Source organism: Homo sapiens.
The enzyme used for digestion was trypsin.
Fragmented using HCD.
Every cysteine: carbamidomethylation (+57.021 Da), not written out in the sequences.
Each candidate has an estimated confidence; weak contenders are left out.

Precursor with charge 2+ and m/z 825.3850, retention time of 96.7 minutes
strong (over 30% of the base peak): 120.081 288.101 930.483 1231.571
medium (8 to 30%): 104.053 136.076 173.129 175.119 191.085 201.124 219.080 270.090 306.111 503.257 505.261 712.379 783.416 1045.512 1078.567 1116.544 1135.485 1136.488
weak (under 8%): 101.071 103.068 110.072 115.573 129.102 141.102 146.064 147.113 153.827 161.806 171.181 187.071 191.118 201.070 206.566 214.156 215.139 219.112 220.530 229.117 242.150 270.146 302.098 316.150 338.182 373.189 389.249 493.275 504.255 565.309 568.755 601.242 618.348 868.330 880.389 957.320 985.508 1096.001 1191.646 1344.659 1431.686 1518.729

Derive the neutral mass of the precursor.
1648.755 Da = 2 × (m/z − 1.00728).

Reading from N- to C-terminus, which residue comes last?
Arginine, i.e. R.

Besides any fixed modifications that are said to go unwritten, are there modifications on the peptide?
Yes, it bears deamidation on N5.

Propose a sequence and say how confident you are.
  MSSIN(+0.98)ADFAFNLYR, secure, 99%

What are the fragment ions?
y10+ at 1231.57; b3-H2O+ at 288.10; imm(F) at 120.08; y7+ at 930.48; y9+ at 1116.54; y1+ at 175.12; y8+ at 1045.51; y6+ at 783.42; y5+ at 712.38; imm(Y) at 136.08; b2+ at 219.08; internal SI-CO at 173.13; b3+ at 306.11; internal SI at 201.12; a2+ at 191.09; imm(M) at 104.05; internal FA at 219.11; y2+ at 338.18; y4+ at 565.31; internal IN(+0.98) at 229.12; b2-H2O+ at 201.07; y11+ at 1344.66; internal N(+0.98)A at 187.07; y13+ at 1518.73; y12+ at 1431.69; internal SIN(+0.98) at 316.15; internal FA-CO at 191.12; internal N(+0.98)AD at 302.10

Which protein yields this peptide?
Thyroxine-binding globulin (SERPINA7, P05543), residues 42 to 55.

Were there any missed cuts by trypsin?
No missed cleavages.

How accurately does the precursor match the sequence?
Calculated m/z 825.3850 implies an error of -0.1 ppm.

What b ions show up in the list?
b2 and b3.